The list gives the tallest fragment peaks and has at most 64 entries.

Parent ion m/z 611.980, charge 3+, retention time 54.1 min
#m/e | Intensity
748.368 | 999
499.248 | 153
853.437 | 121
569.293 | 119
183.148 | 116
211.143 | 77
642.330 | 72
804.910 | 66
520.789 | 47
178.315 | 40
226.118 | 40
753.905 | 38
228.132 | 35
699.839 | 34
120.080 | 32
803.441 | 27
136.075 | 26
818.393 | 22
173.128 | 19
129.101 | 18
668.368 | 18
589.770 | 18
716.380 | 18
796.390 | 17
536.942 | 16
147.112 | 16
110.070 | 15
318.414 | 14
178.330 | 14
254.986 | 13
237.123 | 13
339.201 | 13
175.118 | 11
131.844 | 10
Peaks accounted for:
175.118  y1+ +R
520.789  y9++
642.330  y11++ +QD
699.839  y12++ +D
748.368  y13++ +P
804.910  y14++ +L
536.942  y14+++
853.437  y15++ +P
226.118  b3+ +GAP
339.201  b4+ +L
569.293  y10-H2O++
796.390  y14-NH3++
183.148  int(PL-CO)
211.143  int(PL)
Putative peptide: GAPLPDQDALRPPAMER
Est. probability: 0.90
Not ruled out: nothing close
Formula: C78H128N24O25S | Share of listed intensity explained: 76% | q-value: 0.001 | Neutral mass: 1832.918 Da

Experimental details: Organisms in this study: Yarrowia lipolytica and Rhodotorula toruloides. Recorded for this sample: strain: IFO0880; material: cells; method: label-free data-dependent acquisition, Orbitrap Fusion Lumos. Cleaved with trypsin. Fragmentation mode: HCD.